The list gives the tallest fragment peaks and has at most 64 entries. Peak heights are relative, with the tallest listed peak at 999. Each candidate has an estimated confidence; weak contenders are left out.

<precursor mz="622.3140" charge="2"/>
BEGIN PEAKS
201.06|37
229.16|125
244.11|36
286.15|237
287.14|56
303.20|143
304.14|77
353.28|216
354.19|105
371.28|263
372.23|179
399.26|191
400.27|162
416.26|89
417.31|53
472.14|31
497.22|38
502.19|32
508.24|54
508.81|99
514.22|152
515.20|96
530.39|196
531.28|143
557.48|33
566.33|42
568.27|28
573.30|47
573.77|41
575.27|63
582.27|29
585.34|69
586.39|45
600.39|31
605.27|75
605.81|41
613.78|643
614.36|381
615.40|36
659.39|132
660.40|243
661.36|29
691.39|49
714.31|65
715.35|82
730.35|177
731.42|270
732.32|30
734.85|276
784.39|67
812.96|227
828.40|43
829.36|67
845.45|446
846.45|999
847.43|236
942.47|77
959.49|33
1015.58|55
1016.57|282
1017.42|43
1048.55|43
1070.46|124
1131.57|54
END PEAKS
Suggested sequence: IDGIDAENLQR
Confidence: firm
Modifications: none
Elemental formula: C51H86N16O20
Theoretical neutral mass: 1242.6204 Da
Precursor mass error: -5.6 ppm
Backbone bonds with an ion: 8 of 10
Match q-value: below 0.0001
Protein: Mitochondrial-processing peptidase subunit beta (AB1Y20_022992, A0AB34JEX8)
Position in protein: 414-424
Species: Prymnesium parvum
Order not fixed by the main ion series: I1-D2, Q10-R11
What each peak is: 303.20 = y2 +QR; 416.26 = y3 +L; 530.39 = y4 +N; 659.39 = y5 +E; 730.35 = y6 +A; 845.45 = y7 +D; 1015.58 = y9 +GI; 508.24 = y9(2+); 229.16 = b2 +ID; 286.15 = b3 +G; 399.26 = b4 +I; 514.22 = b5 +D; 585.34 = b6 +A; 714.31 = b7 +E; 201.06 = a2; 371.28 = a4; 613.78 = precursor-H2O(2+)

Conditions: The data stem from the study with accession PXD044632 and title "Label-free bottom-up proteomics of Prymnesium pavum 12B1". Taxon: Prymnesium parvum. The proteins had been digested by trypsin. Fragment spectra were generated by CID and measured on Orbitrap Fusion. Fragments were measured at unit resolution, so match them within 0.5 m/z.